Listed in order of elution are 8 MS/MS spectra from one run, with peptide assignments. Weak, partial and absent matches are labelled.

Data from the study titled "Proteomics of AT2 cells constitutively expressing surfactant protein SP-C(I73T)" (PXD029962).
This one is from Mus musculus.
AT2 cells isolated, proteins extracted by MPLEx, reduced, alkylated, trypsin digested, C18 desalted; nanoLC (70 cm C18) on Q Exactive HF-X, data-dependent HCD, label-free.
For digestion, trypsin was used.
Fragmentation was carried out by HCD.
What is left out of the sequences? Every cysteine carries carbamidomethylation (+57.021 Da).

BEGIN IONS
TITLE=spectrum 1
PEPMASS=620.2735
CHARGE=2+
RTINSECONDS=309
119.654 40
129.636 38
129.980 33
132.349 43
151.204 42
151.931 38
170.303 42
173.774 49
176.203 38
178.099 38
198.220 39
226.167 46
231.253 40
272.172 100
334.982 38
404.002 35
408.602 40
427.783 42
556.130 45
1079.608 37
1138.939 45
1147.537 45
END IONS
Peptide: M(ox)AEHVSCHPR
Match confidence: 0.60
Alternative assignments: something unlisted (prob. 0.40)
Observed mass: 1238.532 Da
Marked peaks: 272.172 = y2

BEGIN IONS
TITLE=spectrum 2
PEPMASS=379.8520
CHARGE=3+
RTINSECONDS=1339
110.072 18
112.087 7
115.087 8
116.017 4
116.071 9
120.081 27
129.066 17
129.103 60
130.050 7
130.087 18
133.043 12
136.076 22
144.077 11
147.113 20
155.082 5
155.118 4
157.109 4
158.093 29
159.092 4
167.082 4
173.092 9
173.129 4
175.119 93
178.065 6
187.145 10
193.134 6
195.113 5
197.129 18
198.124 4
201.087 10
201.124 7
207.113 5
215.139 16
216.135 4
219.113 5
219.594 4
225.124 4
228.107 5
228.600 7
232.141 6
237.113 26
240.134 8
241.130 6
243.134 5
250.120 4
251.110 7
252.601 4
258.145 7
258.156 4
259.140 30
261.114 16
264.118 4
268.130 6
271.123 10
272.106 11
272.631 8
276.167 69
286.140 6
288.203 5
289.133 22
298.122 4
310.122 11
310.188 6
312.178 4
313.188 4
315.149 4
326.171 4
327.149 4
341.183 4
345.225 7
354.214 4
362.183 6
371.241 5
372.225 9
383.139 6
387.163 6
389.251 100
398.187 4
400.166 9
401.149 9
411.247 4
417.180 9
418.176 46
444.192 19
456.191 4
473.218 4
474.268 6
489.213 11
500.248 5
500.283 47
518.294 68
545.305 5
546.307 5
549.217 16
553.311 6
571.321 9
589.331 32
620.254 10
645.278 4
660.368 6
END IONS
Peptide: CKEMAELTR
Match confidence: 0.99
Alternative assignments: n/a
PTMs: only the fixed ones
Protein match: Spectrin beta chain, non-erythrocytic 1 (Sptbn1, Q62261)
Observed mass: 1136.534 Da
Marked peaks: 389.251 = y3 | 175.119 = y1 | 276.167 = y2 | 518.294 = y4 | 500.283 = y4-18 | 418.176 = b3 | 589.331 = y5 | 259.140 = y2-17 | 158.093 = y1-17 | 289.133 = b2 | 197.129 = int LT-18 | 549.217 = b4 | 215.139 = int LT | 133.043 = a1 | 272.106 = b2-17 | 187.145 = int LT-28 | 271.123 = b2-18 | 620.254 = b5 | 201.087 = int AE | 173.092 = int AE-28 | 372.225 = y3-17 | 400.166 = b3-18 | 571.321 = y5-18 | 401.149 = b3-17 | 240.134 = int KE-18 | 258.145 = int KE | 112.087 = R-17 immonium | 371.241 = y3-18 | 243.134 = int EL | 473.218 = b8-18^2 | 225.124 = int EL-18 | 258.156 = y2-18 | 157.109 = y1-18

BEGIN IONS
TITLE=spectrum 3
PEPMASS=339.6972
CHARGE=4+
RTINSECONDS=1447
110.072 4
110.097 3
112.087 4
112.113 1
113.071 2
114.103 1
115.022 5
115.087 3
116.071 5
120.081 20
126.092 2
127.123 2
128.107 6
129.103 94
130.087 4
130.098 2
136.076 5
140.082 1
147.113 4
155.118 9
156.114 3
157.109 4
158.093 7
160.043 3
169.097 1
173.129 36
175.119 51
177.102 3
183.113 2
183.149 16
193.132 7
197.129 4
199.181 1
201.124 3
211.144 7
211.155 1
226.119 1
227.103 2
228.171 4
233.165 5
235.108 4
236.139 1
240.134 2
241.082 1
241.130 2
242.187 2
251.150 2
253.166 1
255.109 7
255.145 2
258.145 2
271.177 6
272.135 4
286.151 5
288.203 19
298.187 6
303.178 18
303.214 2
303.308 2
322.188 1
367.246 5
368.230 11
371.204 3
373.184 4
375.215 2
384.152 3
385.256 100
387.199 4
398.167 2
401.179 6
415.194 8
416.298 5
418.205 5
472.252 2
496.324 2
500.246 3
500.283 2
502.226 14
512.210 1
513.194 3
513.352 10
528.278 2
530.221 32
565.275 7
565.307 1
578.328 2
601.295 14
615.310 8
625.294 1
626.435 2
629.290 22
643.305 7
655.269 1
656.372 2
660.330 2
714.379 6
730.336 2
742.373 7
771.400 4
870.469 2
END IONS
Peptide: TVDREELKPIR
Match confidence: 0.99
Alternative assignments: n/a
PTMs: none
Protein match: Carnitine O-palmitoyltransferase 1, liver isoform (Cpt1a, P97742)
Observed mass: 1354.760 Da
Marked peaks: 385.256 = y3 | 175.119 = y1 | 173.129 = a2 | 530.221 = int DREE | 288.203 = y2 | 601.295 = b5 | 368.230 = y3-17 | 513.352 = y4 | 415.194 = int REE | 158.093 = y1-17 | 193.132 = y3^2 | 401.179 = int DRE | 271.177 = y2-17 | 367.246 = y3-18 | 157.109 = y1-18 | 112.087 = R-17 immonium | 500.246 = int VDRE | 371.204 = int VDR | 201.124 = b2 | 578.328 = y9^2 | 472.252 = b4 | 528.278 = int REEL | 626.435 = y5 | 183.113 = b2-18 | 730.336 = b6 | 496.324 = y4-17

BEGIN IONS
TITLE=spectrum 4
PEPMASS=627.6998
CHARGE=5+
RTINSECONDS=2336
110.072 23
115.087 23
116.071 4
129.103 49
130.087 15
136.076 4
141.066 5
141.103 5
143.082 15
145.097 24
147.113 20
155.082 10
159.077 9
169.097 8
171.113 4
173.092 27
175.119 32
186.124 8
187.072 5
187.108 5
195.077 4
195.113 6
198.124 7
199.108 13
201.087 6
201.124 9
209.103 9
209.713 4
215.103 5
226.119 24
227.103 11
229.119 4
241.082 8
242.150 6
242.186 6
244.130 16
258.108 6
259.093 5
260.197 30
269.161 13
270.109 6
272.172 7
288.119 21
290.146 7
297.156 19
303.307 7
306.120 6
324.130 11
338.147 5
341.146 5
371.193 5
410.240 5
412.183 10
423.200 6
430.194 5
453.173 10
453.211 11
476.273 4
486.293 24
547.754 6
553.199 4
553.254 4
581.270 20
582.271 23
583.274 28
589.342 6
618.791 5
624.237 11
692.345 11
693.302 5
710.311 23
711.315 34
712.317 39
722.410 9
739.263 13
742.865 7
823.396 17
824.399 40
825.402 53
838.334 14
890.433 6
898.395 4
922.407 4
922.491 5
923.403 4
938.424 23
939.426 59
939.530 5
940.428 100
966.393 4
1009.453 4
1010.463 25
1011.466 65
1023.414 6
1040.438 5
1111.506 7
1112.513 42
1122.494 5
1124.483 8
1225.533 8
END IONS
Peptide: VDAHENGDQGKLQEETGEEEARPEPELK
Match confidence: 0.90
Alternative assignments: n/a
PTMs: none
Protein match: Chloride intracellular channel protein 6 (Clic6, Q8BHB9)
Observed mass: 3133.463 Da
Marked peaks: 129.103 = y1-18 | 260.197 = y2 | 486.293 = y4 | 110.072 = H immonium | 147.113 = y1 | 130.087 = y1-17 | 838.334 = b8 | 692.345 = y12^2 | 742.865 = y13^2 | 423.200 = b4 | 1023.414 = b10 | 242.186 = y2-18 | 187.108 = a2 | 215.103 = b2 | 939.530 = y8 | 966.393 = b9
Probably mixed in: AATADLEQYDR [z=2] - 143.082 = b2 | 175.119 = y1 | 244.130 = b3 | 290.146 = y2 | 430.194 = b5 | 453.211 = y3 | 581.270 = y4 | 710.311 = y5 | 823.396 = y6 | 938.424 = y7 | 1009.453 = y8

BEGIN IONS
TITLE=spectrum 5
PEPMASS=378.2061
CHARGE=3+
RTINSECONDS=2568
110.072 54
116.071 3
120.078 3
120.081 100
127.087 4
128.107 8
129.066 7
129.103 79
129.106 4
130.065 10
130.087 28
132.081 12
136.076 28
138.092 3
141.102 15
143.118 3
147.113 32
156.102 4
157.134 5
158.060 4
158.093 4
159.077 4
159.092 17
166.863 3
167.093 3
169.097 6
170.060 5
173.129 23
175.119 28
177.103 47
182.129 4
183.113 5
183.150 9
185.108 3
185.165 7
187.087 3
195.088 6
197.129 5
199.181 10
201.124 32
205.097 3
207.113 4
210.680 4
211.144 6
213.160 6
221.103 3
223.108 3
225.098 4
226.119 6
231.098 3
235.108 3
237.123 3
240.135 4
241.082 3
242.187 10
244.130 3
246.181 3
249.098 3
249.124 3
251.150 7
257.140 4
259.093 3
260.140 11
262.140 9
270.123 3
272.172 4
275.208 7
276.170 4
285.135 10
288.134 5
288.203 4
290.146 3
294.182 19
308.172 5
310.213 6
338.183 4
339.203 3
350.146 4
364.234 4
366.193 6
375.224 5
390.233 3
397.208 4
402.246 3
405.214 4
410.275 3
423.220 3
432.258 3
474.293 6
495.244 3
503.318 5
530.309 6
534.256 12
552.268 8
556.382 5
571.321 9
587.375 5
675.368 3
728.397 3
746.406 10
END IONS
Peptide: VTWAGDLDKK
Match confidence: 0.99
Alternative assignments: n/a
PTMs: none
Protein match: Myelin protein zero-like protein 1 (Mpzl1, Q3TEW6)
Observed mass: 1131.596 Da
Marked peaks: 129.103 = y1-18 | 147.113 = y1 | 201.124 = b2 | 130.087 = y1-17 | 173.129 = a2 | 159.092 = W immonium | 746.406 = y7 | 275.208 = y2 | 183.113 = b2-18 | 503.318 = y4 | 675.368 = y6 | 728.397 = y7-18 | 390.233 = y3

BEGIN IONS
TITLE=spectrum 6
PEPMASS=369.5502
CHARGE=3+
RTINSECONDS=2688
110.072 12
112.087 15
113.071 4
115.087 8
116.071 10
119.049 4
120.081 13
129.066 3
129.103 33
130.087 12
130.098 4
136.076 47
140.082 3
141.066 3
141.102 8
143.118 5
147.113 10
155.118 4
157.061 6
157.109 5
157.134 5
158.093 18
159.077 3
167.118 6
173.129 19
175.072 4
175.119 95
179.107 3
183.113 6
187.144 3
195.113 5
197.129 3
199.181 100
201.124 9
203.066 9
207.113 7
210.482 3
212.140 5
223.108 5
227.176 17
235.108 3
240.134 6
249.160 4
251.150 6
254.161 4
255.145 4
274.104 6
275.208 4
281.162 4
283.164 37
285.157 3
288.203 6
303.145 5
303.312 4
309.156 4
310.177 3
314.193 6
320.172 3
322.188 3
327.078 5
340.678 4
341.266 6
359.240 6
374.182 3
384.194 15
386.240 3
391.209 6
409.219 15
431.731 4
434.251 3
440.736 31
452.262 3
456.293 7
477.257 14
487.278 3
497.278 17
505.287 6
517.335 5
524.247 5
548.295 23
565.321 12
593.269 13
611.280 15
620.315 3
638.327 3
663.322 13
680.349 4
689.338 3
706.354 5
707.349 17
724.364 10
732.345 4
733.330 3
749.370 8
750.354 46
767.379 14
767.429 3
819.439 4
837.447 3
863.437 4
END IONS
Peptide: ILISDAYRR
Match confidence: 0.99
Alternative assignments: n/a
PTMs: none
Protein match: Mitochondrial inner membrane m-AAA protease component AFG3L2 (Afg3l2, Q8JZQ2)
Observed mass: 1105.629 Da
Marked peaks: 199.181 = a2 | 175.119 = y1 | 136.076 = Y immonium | 750.354 = y6-17 | 283.164 = y4^2 | 440.736 = y7^2 | 548.295 = y4-17 | 173.129 = int IS-28 | 158.093 = y1-17 | 227.176 = b2 | 497.278 = y8^2 | 384.194 = y6^2 | 112.087 = R-17 immonium | 767.379 = y6 | 477.257 = y3-17 | 663.322 = y5-17 | 565.321 = y4 | 203.066 = int SD | 201.124 = int IS | 749.370 = y6-18 | 207.113 = int AY-28 | 314.193 = y2-17 | 183.113 = int IS-18 | 274.104 = int SDA | 391.209 = int AYR | 157.109 = y1-18 | 340.678 = y5^2 | 680.349 = y5 | 431.731 = y7-18^2 | 863.437 = y7-17 | 175.072 = int SD-28 | 235.108 = int AY | 320.172 = int YR

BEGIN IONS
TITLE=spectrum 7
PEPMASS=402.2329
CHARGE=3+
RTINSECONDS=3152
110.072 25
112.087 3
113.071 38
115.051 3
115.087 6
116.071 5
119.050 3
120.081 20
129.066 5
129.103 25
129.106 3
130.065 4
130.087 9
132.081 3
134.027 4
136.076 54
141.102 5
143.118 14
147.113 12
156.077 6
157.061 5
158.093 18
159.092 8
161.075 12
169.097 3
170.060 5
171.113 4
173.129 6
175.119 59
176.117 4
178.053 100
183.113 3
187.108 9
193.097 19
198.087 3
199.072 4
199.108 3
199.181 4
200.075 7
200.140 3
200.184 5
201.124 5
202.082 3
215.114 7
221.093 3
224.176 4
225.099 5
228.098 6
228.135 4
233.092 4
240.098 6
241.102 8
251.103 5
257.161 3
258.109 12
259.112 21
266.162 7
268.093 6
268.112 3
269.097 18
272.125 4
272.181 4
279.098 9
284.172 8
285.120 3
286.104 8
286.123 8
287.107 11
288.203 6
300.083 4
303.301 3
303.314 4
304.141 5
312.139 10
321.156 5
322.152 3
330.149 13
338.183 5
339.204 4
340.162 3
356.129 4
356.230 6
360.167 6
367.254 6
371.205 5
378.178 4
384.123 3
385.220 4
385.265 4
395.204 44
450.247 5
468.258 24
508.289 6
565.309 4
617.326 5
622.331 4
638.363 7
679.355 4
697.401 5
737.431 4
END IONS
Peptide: KLNIGGGGLGYR
Match confidence: 0.99
Alternative assignments: n/a
PTMs: none
Protein match: ATP-dependent RNA helicase DDX42 (Ddx42, Q810A7)
Observed mass: 1203.677 Da
Marked peaks: 175.119 = y1 | 136.076 = Y immonium | 395.204 = y3 | 158.093 = y1-17 | 508.289 = y4 | 356.230 = b3 | 338.183 = y2 | 697.401 = b8 | 321.156 = y2-17 | 339.204 = b3-17 | 228.135 = int IGG | 378.178 = y3-17 | 565.309 = y5 | 679.355 = y7 | 622.331 = y6 | 224.176 = b2-18 | 112.087 = R-17 immonium

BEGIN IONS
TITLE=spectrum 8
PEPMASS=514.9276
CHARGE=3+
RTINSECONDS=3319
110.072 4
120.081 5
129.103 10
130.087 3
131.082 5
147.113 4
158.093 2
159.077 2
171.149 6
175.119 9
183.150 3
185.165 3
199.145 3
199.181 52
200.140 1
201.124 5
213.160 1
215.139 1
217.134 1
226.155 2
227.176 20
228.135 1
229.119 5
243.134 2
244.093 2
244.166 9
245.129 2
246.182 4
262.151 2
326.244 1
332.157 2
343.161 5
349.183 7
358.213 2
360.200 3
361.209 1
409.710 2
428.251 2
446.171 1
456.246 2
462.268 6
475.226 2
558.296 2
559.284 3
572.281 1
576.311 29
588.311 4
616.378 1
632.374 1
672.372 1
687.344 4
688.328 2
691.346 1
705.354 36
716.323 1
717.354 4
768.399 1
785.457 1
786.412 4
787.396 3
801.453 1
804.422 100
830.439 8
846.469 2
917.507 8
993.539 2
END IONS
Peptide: SALEHSVQCAVDVK
Match confidence: 0.90
Alternative assignments: n/a
PTMs: only the fixed ones
Protein match: Catalase (Cat, P24270)
Observed mass: 1541.761 Da
Marked peaks: 129.103 = y1-18 | 244.166 = a3 | 131.082 = a2 | 147.113 = y1 | 110.072 = H immonium | 246.182 = y2 | 130.087 = y1-17 | 159.077 = b2 | 361.209 = y3 | 691.346 = y6
Probably mixed in: LIVENLSSR [z=2] - 175.119 = y1 | 227.176 = b2 | 262.151 = y2 | 326.244 = b3 | 349.183 = y3 | 462.268 = y4 | 576.311 = y5 | 705.354 = y6 | 804.422 = y7 | 917.507 = y8